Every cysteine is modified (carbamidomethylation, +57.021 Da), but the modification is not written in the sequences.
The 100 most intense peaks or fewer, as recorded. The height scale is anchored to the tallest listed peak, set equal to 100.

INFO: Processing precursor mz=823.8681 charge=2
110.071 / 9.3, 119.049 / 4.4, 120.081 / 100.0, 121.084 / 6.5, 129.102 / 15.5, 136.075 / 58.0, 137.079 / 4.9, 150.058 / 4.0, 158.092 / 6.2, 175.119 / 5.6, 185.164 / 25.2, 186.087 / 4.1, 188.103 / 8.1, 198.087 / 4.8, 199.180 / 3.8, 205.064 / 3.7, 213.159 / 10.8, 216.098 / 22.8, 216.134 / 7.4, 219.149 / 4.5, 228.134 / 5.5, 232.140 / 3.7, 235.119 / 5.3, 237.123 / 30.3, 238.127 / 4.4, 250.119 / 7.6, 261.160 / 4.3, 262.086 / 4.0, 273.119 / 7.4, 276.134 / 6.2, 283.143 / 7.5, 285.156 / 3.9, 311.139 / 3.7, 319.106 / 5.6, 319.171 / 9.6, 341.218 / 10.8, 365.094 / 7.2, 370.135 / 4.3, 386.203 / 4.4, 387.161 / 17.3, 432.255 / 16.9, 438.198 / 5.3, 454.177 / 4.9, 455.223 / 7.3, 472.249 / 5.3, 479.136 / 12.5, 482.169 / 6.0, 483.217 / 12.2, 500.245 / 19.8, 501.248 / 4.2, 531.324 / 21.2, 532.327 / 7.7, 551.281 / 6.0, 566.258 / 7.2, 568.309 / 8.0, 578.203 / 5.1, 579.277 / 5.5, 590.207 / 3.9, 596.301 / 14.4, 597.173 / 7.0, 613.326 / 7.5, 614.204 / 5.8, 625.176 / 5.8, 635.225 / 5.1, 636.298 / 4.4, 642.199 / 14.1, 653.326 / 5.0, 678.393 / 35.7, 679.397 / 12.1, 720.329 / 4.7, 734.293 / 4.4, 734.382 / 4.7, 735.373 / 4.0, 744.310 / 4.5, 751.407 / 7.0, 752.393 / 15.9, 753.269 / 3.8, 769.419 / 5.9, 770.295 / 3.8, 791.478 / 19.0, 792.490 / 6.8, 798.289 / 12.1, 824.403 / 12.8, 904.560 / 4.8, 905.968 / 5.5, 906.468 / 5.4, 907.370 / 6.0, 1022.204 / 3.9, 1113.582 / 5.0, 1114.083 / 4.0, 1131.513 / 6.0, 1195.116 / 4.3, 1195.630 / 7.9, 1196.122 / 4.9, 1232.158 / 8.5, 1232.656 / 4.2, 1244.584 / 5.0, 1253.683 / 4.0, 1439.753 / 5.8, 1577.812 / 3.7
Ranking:
1. NTGNLLGVCGM[+15.9949]NYFA, probability 99%
Chemical formula: C70H107N19O23S2
Calculated mass: 1645.7229 Da
Precursor mass error: -0.7 ppm
Explained intensity: 44%
Bonds covered: 7 of 14
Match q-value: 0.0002
Order not shown by the fragments: N1-T2, G7-V8, C9-Y13, F14-A15
Fragment assignments: 120.08: immonium F | 121.08: immonium F M+1 | 136.08: immonium Y | 137.08: immonium Y M+1 | 188.10: a2+ | 198.09: b2-H2O+ | 216.10: b2+ | 237.12: y2+ | 238.13: y2+ M+1 | 273.12: b3+ | 285.16: int. GNL | 319.11: int. GM[+15.9949]N | 341.22: int. NLL | 365.09: int. CGM[+15.9949] | 370.14: b4-NH3+ | 386.20: int. TGNL | 387.16: b4+ | 472.25: a5+ | 479.14: int. CGM[+15.9949]N | 482.17: int. GM[+15.9949]NY | 483.22: b5-NH3+ | 500.25: b5+ | 501.25: b5+ M+1 | 596.30: b6-NH3+ | 613.33: b6+ | 653.33: b7-NH3+ | 751.41: b8-H2O+ | 752.39: b8-NH3+ | 769.42: b8+

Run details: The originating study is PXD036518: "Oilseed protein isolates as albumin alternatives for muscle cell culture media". Sample conditions: organism: Glycine max; material: soybean protein isolate; extract: alkaline extraction, acid precipitation, soluble at pH 7.2, ultrafiltration 3 kDa. Proteins were proteolysed with trypsin. Which instrument and fragmentation? Orbitrap Exploris 480 and HCD.